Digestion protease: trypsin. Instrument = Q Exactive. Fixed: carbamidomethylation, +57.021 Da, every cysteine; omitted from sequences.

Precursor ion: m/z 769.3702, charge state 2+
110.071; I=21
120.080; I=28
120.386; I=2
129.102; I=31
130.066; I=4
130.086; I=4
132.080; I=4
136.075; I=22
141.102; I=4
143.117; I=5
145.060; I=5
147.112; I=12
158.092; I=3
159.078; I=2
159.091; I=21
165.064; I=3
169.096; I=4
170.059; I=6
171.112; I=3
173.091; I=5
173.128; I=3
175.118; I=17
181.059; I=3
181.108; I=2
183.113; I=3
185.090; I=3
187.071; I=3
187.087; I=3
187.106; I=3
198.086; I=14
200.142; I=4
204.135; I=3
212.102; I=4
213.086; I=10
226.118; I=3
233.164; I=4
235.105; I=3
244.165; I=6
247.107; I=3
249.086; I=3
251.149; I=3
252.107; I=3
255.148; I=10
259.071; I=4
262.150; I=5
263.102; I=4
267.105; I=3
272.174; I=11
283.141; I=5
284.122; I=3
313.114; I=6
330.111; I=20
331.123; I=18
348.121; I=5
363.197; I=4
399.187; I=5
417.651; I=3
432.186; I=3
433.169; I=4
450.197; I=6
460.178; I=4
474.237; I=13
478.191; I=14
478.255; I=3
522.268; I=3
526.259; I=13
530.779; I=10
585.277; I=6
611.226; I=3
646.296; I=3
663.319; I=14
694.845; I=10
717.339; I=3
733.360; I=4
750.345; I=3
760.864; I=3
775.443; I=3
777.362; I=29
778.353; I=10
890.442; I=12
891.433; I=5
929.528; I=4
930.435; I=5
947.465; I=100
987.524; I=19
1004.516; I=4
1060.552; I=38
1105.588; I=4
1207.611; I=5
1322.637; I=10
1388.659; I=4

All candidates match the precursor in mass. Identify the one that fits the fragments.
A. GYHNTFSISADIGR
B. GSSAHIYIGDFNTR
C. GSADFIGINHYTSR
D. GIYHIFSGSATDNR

Final answer: C, GSADFIGINHYTSR. Matched b and y ions: 1 for A, 2 for B, 16 for C and 2 for D.

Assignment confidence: high, 99%
Matched peaks: 175.118 y1 +R, 262.150 y2 +S, 363.197 y3 +T, 526.259 y4 +Y, 663.319 y5 +H, 777.362 y6 +N, 890.442 y7 +I, 947.465 y8 +G, 474.237 y8++, 1060.552 y9 +I, 530.779 y9++, 1207.611 y10 +F, 1322.637 y11 +D, 145.060 b2 +GS, 331.123 b4 +AD, 478.191 b5 +F, 158.092 y1-NH3, 646.296 y5-NH3, 930.435 y8-NH3, 522.268 y9-NH3++, 198.086 b3-H2O, 313.114 b4-H2O, 460.178 b5-H2O, 450.197 a5, 760.864 prec-NH3++, 143.117 internal-IG-CO, 171.112 internal-IG, 187.071 internal-AD, 235.105 internal-DF-CO, 252.107 internal-NH, 263.102 internal-DF, 110.071 immonium H, 120.080 immonium F, 136.075 immonium Y